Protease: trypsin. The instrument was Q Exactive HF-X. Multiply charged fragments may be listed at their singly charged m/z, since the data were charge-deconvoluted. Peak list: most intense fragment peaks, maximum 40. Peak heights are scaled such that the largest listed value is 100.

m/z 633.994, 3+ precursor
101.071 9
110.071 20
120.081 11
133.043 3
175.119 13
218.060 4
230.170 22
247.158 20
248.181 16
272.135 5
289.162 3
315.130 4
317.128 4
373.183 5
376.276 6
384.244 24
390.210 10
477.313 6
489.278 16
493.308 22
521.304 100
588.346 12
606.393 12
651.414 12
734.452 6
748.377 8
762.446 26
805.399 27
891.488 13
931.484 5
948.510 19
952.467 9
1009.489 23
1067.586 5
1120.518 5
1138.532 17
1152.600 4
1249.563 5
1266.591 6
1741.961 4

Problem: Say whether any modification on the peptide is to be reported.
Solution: Yes. To be listed: a TMT 6/10/11-plex tag on the N-terminus and carbamidomethylation on C10.

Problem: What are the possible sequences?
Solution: (+229.16)-PGHLQEGFGC(+57.02)VVTNR (confidence 0.99)

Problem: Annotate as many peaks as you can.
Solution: y1 +R at 175.12 | y2 +N at 289.16 | y3 +T at 390.21 | y4 +V at 489.28 | y5 +V at 588.35 | y6 +C(+57.02) at 748.38 | y7 +G at 805.40 | y8 +F at 952.47 | y9 +G at 1009.49 | y10 +E at 1138.53 | y11 +Q at 1266.59 | b2 +(+229.16)-PG at 384.24 | b3 +H at 521.30 | b5 +LQ at 762.45 | b6 +E at 891.49 | b7 +G at 948.51 | b9 +FG at 1152.60 | y2-NH3 at 272.14 | y3-NH3 at 373.18 | y10-H2O at 1120.52 | y11-NH3 at 1249.56 | b7-NH3 at 931.48 | a3 at 493.31 | a5 at 734.45 | int(GC(+57.02)) at 218.06 | int(QEG) at 315.13 | int(GC(+57.02)V) at 317.13 | immonium Q at 101.07 | immonium H at 110.07 | immonium F at 120.08 | immonium C(cam) at 133.04 | intact tag at 230.17

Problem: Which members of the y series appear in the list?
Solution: y1, y2, y3, y4, y5, y6, y7, y8, y9, y10 and y11.

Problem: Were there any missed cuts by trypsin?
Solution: No missed sites.

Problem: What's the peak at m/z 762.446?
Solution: At m/z 762.446 the ion is b5, which denotes the first 5 residues (PGHLQ), charge 1+.

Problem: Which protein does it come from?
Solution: SERPINE1 mRNA-binding protein 1 (SERBP1, Q8NC51), residues 2 to 16.